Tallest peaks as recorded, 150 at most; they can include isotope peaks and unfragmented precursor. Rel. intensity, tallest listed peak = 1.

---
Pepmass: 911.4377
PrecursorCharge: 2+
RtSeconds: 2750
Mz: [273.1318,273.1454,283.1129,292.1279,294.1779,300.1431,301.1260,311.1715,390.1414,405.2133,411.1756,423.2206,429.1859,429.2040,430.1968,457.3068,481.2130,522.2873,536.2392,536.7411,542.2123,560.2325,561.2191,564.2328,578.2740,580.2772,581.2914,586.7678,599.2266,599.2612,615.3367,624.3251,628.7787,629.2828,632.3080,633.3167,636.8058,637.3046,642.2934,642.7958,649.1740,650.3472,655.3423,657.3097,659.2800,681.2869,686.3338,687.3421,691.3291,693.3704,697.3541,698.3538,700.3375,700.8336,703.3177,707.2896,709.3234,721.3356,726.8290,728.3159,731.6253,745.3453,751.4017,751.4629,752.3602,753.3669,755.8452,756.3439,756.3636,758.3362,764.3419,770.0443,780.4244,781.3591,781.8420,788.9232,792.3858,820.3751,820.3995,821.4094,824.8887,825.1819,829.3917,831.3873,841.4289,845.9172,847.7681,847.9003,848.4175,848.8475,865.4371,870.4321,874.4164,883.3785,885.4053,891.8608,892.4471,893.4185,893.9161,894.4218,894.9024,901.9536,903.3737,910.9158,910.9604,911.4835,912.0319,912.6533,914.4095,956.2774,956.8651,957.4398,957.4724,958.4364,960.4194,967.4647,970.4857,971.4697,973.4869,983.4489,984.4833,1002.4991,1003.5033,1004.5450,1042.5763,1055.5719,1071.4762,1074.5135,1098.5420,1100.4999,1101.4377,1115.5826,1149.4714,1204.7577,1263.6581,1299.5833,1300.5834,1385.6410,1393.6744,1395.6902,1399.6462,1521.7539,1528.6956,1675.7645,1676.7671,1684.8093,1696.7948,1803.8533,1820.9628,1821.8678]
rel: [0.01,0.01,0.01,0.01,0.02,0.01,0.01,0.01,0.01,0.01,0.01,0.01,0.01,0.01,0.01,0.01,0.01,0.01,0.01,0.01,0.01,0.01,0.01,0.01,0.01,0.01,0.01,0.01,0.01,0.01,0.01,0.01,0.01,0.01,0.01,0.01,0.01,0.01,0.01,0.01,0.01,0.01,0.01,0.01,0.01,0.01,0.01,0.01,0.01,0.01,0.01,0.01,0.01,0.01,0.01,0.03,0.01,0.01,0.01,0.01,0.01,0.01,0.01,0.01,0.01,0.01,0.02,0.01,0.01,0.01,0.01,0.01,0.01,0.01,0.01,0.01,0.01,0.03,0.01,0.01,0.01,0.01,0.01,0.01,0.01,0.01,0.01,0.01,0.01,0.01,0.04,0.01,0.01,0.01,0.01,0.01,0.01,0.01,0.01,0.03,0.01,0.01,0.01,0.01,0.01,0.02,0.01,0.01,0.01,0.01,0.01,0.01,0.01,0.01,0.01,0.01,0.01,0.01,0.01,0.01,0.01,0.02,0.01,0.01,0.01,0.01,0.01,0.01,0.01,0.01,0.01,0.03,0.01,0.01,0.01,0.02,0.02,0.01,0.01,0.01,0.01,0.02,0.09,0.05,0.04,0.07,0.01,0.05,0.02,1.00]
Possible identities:
1) HYQMFIHNTQVEFK	firm, 99%
PTMs: none
Chemical formula: C84H120N22O22S
Calculated mass: 1820.8668 Da
Precursor error: -3.3 ppm
Matched intensity: 77%
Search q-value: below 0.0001
Observed mass: 1820.861 Da
Stretches of unproven order: none
Peak labels: 294.1779: y2, 423.2206: y3, 522.2873: y4, 650.3472: y5, 751.4017: y6, 865.4371: y7, 1002.4991: y8, 1115.5826: y9, 1393.6744: y11, 697.3541: y11^2, 1521.7539: y12, 1684.8093: y13, 301.1260: b2, 429.1859: b3, 560.2325: b4, 707.2896: b5, 820.3751: b6, 957.4398: b7, 1071.4762: b8, 536.2392: b8^2, 586.7678: b9^2, 1300.5834: b10, 1399.6462: b11, 700.3375: b11^2, 1528.6956: b12, 1675.7645: b13, 405.2133: y3-H2O, 633.3167: y5-NH3, 848.4175: y7-NH3, 984.4833: y8-H2O, 1098.5420: y9-NH3, 752.3602: y12-H2O^2, 283.1129: b2-H2O, 411.1756: b3-H2O, 542.2123: b4-H2O, 642.2934: b10-NH3^2, 691.3291: b11-H2O^2, 755.8452: b12-H2O^2, 829.3917: b13-H2O^2, 273.1318: a2, 792.3858: a6, 1821.8678: precursor, 481.2130: internal HNTQ, 536.7411: b8^2 iso1, 642.7958: b10-NH3^2 iso1, 700.8336: b11^2 iso1, 756.3439: b12-H2O^2 iso1, 958.4364: b7 iso1, 1003.5033: y8 iso1, 1676.7671: b13 iso1

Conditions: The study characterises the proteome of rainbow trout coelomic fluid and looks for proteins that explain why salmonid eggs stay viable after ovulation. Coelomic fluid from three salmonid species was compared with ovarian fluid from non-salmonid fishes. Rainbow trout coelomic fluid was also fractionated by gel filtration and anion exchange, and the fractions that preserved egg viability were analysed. enzyme=trypsin. The spectra were recorded on timsTOF Pro.